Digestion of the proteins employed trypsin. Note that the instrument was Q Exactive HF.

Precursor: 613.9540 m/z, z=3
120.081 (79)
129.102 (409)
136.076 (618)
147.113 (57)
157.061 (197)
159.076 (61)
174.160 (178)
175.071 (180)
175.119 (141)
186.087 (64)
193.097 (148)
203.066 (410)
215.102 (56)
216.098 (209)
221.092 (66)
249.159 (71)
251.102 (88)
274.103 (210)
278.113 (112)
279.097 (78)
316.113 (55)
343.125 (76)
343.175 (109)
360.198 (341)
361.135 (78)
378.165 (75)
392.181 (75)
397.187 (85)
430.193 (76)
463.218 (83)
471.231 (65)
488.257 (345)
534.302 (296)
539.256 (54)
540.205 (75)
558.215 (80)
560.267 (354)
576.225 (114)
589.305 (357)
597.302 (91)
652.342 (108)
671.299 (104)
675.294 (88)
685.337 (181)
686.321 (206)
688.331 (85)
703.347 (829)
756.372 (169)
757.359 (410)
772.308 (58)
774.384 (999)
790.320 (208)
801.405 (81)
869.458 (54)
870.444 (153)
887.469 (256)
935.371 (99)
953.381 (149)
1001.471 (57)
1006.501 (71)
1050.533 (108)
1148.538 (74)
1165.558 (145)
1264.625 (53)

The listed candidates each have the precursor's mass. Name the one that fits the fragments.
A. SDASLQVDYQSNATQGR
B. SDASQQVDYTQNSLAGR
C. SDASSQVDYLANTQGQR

C, sequence SDASSQVDYLANTQGQR.

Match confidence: 99%
Fragment matches: 136.076 imm. Y; 159.076 int AS; 175.071 a2+; 175.119 y1+; 186.087 int AN; 203.066 b2+; 215.102 int VD; 216.098 int SQ; 251.102 int DY-CO; 274.103 b3+; 279.097 int DY; 343.125 b4-H2O+; 343.175 y3-NH3+; 360.198 y3+; 361.135 b4+; 378.165 int VDY; 392.181 int DYL; 430.193 int SQVD; 463.218 int DYLA; 471.231 y4-NH3+; 488.257 y4+; 558.215 b6-H2O+; 576.225 b6+; 589.305 y5+; 675.294 b7+; 685.337 y6-H2O+; 686.321 y6-NH3+; 688.331 y12-NH3++; 703.347 y6+; 756.372 y7-H2O+; 757.359 y7-NH3+; 772.308 b8-H2O+; 774.384 y7+; 790.320 b8+; 869.458 y8-H2O+; 870.444 y8-NH3+; 887.469 y8+; 935.371 b9-H2O+; 953.381 b9+; 1050.533 y9+; 1148.538 y10-NH3+; 1165.558 y10+; 1264.625 y11+